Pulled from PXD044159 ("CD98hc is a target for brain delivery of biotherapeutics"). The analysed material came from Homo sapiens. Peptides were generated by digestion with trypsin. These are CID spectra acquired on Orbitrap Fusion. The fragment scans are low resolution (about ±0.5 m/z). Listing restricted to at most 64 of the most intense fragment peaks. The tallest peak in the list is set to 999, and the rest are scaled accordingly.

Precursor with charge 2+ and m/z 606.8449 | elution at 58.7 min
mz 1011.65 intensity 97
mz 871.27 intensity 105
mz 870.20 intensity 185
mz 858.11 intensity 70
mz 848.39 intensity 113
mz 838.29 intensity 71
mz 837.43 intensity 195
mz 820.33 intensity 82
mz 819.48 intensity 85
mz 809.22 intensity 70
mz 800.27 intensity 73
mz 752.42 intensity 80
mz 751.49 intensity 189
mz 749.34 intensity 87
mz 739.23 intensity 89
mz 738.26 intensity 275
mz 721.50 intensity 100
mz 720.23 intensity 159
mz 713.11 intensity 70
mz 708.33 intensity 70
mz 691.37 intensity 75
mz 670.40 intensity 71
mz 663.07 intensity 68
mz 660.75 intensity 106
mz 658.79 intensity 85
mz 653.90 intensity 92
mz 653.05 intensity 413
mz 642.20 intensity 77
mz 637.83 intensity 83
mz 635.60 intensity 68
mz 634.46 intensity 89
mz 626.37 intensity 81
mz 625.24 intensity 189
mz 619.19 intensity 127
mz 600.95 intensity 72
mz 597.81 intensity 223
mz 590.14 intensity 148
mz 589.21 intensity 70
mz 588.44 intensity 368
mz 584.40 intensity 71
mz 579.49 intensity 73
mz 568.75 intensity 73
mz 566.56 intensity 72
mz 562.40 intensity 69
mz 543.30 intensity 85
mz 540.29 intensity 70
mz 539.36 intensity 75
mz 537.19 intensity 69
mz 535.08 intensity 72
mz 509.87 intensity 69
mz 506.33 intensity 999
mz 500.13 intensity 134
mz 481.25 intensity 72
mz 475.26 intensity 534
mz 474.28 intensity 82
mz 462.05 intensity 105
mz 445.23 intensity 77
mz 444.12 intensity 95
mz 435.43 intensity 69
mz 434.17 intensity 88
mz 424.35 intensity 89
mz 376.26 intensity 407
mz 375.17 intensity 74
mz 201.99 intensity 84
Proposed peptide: SNPYYIVK[TMT6plex]
Match confidence: secure, 99%
Other possibilities: none
Matched intensity: 52% | Bond coverage: 5 of 7 | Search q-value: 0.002 | From protein: Structural maintenance of chromosomes protein 3 (SMC3, Q9UQE7) | Protein positions: 133-140 | Species: Homo sapiens | Measured neutral mass: 1211.675 Da | Stretches of unproven order: S1-N2, P3-Y4
Peak annotations:
mz 1011.65 intensity 97 [y6+]
mz 871.27 intensity 105 [?]
mz 870.20 intensity 185 [?]
mz 858.11 intensity 70 [?]
mz 848.39 intensity 113 [?]
mz 838.29 intensity 71 [b7+ isotope]
mz 837.43 intensity 195 [b7+]
mz 820.33 intensity 82 [?]
mz 819.48 intensity 85 [b7-H2O+]
mz 809.22 intensity 70 [?]
mz 800.27 intensity 73 [?]
mz 752.42 intensity 80 [y4+ isotope]
mz 751.49 intensity 189 [y4+]
mz 749.34 intensity 87 [?]
mz 739.23 intensity 89 [b6+ isotope]
mz 738.26 intensity 275 [b6+]
mz 721.50 intensity 100 [?]
mz 720.23 intensity 159 [b6-H2O+]
mz 713.11 intensity 70 [?]
mz 708.33 intensity 70 [?]
mz 691.37 intensity 75 [?]
mz 670.40 intensity 71 [?]
mz 663.07 intensity 68 [?]
mz 660.75 intensity 106 [?]
mz 658.79 intensity 85 [?]
mz 653.90 intensity 92 [?]
mz 653.05 intensity 413 [?]
mz 642.20 intensity 77 [?]
mz 637.83 intensity 83 [?]
mz 635.60 intensity 68 [?]
mz 634.46 intensity 89 [?]
mz 626.37 intensity 81 [b5+ isotope]
mz 625.24 intensity 189 [b5+]
mz 619.19 intensity 127 [?]
mz 600.95 intensity 72 [?]
mz 597.81 intensity 223 [precursor-H2O++]
mz 590.14 intensity 148 [?]
mz 589.21 intensity 70 [?]
mz 588.44 intensity 368 [y3+]
mz 584.40 intensity 71 [?]
mz 579.49 intensity 73 [?]
mz 568.75 intensity 73 [?]
mz 566.56 intensity 72 [?]
mz 562.40 intensity 69 [?]
mz 543.30 intensity 85 [?]
mz 540.29 intensity 70 [?]
mz 539.36 intensity 75 [?]
mz 537.19 intensity 69 [?]
mz 535.08 intensity 72 [?]
mz 509.87 intensity 69 [?]
mz 506.33 intensity 999 [y6++]
mz 500.13 intensity 134 [?]
mz 481.25 intensity 72 [?]
mz 475.26 intensity 534 [y2+]
mz 474.28 intensity 82 [?]
mz 462.05 intensity 105 [b4+]
mz 445.23 intensity 77 [?]
mz 444.12 intensity 95 [b4-H2O+]
mz 435.43 intensity 69 [?]
mz 434.17 intensity 88 [a4+]
mz 424.35 intensity 89 [?]
mz 376.26 intensity 407 [y1+]
mz 375.17 intensity 74 [?]
mz 201.99 intensity 84 [b2+]